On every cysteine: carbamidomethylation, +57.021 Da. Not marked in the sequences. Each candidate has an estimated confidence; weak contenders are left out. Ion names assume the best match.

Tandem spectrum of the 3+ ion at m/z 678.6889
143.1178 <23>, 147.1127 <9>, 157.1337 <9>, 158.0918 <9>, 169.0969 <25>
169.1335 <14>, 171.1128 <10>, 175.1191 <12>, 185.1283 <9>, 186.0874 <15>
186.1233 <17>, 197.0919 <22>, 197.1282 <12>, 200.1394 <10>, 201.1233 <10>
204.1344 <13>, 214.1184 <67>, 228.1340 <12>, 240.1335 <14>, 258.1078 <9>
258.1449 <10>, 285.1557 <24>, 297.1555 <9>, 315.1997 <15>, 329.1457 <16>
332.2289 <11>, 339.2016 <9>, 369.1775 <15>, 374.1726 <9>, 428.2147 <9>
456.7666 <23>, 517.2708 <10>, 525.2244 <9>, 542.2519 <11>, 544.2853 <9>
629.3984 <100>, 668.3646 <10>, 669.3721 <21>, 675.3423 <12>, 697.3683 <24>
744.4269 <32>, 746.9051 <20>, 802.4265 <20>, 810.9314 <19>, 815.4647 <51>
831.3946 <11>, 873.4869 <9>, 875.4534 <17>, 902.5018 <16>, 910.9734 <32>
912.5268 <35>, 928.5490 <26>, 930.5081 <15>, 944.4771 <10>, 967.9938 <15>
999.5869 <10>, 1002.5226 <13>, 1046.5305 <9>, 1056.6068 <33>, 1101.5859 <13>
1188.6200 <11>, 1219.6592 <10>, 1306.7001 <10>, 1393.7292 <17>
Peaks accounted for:
147.11 → y1+
157.13 → internal-AL-CO
158.09 → internal-NA-CO
185.13 → internal-AL
186.09 → internal-NA
186.12 → a2+
197.09 → b2-NH3+
200.14 → internal-QV-CO
201.12 → internal-SL
204.13 → y2+
214.12 → b2+
228.13 → internal-QV
258.11 → internal-EQ
285.16 → b3+
315.20 → y6++
329.15 → internal-AEQ
332.23 → y3+
428.21 → internal-AEQV
525.22 → b5-NH3+
542.25 → b5+
629.40 → y6+
697.37 → y14++
744.43 → y7+
746.91 → y15++
802.43 → y16-NH3++
810.93 → y16++
815.46 → y8+
875.45 → y17++
910.97 → y18++
928.55 → y9+
944.48 → b19++
967.99 → y19++
999.59 → y10+
1056.61 → y11+
1219.66 → y12+
1306.70 → y13+
1393.73 → y14+
Possible identities:
1. VNAEQVSSYGALADPSLKGK, 99%
PTMs: none; Molecular formula: C88H144N24O31; Intensity explained: 67%; Backbone bonds with an ion: 17 of 19; Residues whose order the peaks leave open: P15-L17

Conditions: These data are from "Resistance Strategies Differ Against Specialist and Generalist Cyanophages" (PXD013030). Experimental condition: organism: Synechococcus; treatment: cyanophage infection. Digestion: trypsin. The peptide ions were fragmented by HCD; the mass spectrometer was Q Exactive.